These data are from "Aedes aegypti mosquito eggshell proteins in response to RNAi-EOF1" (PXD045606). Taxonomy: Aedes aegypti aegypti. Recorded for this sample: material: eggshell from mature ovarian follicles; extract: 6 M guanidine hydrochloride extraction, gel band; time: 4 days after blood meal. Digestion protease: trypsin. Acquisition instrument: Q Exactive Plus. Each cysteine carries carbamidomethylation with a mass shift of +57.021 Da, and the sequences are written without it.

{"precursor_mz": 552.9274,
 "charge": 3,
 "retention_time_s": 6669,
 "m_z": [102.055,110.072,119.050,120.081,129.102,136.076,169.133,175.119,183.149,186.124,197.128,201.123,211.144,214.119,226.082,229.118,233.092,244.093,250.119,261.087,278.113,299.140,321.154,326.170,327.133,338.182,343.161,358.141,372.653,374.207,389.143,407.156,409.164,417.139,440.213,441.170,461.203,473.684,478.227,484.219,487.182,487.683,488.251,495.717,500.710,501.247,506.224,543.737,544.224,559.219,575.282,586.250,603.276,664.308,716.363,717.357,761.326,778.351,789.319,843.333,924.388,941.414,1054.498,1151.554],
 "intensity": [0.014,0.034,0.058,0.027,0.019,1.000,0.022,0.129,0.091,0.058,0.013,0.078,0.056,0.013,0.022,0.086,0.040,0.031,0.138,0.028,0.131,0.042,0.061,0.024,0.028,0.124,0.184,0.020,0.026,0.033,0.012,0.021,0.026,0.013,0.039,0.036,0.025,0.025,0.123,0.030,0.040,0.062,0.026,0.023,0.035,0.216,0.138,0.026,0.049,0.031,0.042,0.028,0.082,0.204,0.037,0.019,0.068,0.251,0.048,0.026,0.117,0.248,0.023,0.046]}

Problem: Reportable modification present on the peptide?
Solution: None.

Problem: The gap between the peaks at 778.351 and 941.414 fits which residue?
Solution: It works out to 163.063, which fits tyrosine (Y) (residue mass 163.063).

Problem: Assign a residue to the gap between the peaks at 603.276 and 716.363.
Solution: Gap of 113.087 observed, consistent with residue mass 113.084 for leucine or isoleucine (L/I).

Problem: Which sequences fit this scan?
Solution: VENYPIYNYYYR (confident)

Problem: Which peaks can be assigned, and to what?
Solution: y1 (175.12), y2 (338.18), y3 (501.25), y4 (664.31), y5 (778.35), y6 (941.41), y7 (1054.50), y8 (1151.55), b2 (229.12), b3 (343.16), b4 (506.22), b5 (603.28), b6 (716.36), y2-NH3 (321.15), y3-NH3 (484.22), y5-NH3 (761.33), y6-NH3 (924.39), b5-NH3 (586.25), a2 (201.12), a4 (478.23), a5 (575.28), internal PI-CO (183.15), internal PI (211.14), internal EN-H2O (226.08), internal EN (244.09), internal NY-CO (250.12), internal NY (278.11), internal YY-CO (299.14), internal YY (327.13), internal YPI (374.21), internal ENY-H2O (389.14), internal ENY (407.16), internal NYPI (488.25), imm. E (102.06), imm. Y (136.08)

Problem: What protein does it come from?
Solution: AAEL006126-PA (AaeL_AAEL006126, Q177I5), residues 1639 to 1650; it is shared, with other genes numbering 2.

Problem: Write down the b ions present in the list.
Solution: b2, b3, b4, b5 and b6.